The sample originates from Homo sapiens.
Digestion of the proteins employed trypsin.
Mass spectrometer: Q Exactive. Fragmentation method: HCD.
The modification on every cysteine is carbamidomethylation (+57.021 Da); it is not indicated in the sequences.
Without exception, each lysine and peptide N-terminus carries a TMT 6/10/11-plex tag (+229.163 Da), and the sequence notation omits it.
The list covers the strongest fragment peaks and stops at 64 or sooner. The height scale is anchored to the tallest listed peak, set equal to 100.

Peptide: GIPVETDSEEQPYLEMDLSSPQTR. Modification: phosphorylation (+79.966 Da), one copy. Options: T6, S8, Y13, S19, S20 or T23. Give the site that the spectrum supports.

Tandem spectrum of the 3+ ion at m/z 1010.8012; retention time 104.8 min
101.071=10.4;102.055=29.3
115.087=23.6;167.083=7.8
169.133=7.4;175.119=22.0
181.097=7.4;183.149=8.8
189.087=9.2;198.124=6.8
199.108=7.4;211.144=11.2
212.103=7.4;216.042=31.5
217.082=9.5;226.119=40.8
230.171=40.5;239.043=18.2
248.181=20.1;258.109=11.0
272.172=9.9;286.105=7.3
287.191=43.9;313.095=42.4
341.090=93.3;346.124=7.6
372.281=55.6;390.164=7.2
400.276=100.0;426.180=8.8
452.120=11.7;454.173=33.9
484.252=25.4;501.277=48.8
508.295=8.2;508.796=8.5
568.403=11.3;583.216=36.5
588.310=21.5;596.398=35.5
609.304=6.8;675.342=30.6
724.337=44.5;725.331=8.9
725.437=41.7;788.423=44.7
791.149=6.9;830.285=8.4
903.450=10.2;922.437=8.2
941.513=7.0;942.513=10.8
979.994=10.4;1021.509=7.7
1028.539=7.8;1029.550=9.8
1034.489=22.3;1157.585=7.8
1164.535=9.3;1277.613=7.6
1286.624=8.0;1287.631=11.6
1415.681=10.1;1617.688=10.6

The modification is on Y13: GIPVETDSEEQPY[Phospho]LEMDLSSPQTR. Y13 accounts for b8 at 1028.539, b9 at 1157.585 and b10 at 1286.624, which S8 cannot do. For y6 at 675.342, y7 at 788.423 and y9 at 1034.489, Y13 gives a match and placement on S19 gives none. The ions b8 at 1028.539, b9 at 1157.585 and b10 at 1286.624 fit Y13 and not T6.

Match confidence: 99%
Ion assignments: 101.071 imm. Q; 102.055 imm. E; 175.119 y1; 183.149 IP-CO internal; 189.087 TD-CO internal; 198.124 QP-CO internal; 211.144 IP internal; 216.042 imm. Y(ph); 217.082 TD internal; 226.119 QP internal; 230.171 tag ion; 258.109 EQ internal; 287.191 b1; 313.095 PY[Phospho]-CO internal; 341.090 PY[Phospho] internal; 346.124 ETD internal; 372.281 a2; 400.276 b2; 454.173 PY[Phospho]L internal; 484.252 y4-NH3; 501.277 y4; 568.403 a4; 583.216 PY[Phospho]LE internal; 588.310 y5; 596.398 b4; 675.342 y6; 725.437 b5; 788.423 y7; 903.450 y8; 941.513 b7; 1028.539 b8; 1029.550 b8 isotope; 1034.489 y9; 1157.585 b9; 1286.624 b10; 1287.631 b10 isotope